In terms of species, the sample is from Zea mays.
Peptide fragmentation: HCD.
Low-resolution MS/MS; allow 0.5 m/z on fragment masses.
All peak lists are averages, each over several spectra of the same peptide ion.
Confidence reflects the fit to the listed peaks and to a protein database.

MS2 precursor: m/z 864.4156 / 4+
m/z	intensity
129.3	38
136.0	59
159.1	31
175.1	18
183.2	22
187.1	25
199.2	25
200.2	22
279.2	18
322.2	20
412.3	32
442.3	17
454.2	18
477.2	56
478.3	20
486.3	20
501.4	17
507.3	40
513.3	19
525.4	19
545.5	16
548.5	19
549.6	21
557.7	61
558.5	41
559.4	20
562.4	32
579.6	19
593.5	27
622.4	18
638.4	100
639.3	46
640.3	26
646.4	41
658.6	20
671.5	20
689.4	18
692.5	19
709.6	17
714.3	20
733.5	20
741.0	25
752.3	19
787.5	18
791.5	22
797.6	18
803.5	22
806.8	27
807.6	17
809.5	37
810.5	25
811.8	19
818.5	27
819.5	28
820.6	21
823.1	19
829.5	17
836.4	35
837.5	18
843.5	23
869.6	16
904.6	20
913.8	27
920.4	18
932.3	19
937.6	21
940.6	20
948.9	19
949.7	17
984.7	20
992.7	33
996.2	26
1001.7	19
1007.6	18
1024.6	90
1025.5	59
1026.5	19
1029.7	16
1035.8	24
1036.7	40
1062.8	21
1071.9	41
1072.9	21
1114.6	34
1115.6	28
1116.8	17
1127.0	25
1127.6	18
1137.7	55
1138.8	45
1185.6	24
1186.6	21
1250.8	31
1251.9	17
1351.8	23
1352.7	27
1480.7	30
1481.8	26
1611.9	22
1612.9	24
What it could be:
#1 LAHGQMPTYDAQASSATLMETLLSQYSFHQK | very strong, 99%
Modified residues: none | Elemental formula: C151H232N40O49S2 | Theoretical neutral mass: 3453.6333 Da | Share of listed intensity explained: 49% | Bond coverage: 19 of 30
Assignments: imm(Y) 136.0, b3+ 322.2, y3+ 412.3, b5+ 507.3, b10++ 557.7, y4+ 559.4, b11++ 593.5, b6+ 638.4, b6+ iso1 639.3, y5+ 646.4, y12++ 741.0, y6+ 809.5, y6+ iso1 810.5, b8-H2O+ 818.5, b8-NH3+ or y22+++ 819.5, b8+ 836.4, b8+ iso1 837.5, y15++ or b18-H2O++ 913.8, y7+ 937.6, y17++ 992.7, y8-NH3+ 1007.6, y8+ 1024.6, y8+ iso1 1025.5, y19-H2O++ 1062.8, y19++ 1071.9, b10+ 1114.6, b10+ iso1 1115.6, y9+ 1137.7, y9+ iso1 1138.8, b11+ 1185.6, b11+ iso1 1186.6, y10+ 1250.8, y10+ iso1 1251.9, y11+ 1351.8, y12+ 1480.7, y12+ iso1 1481.8, y13+ 1611.9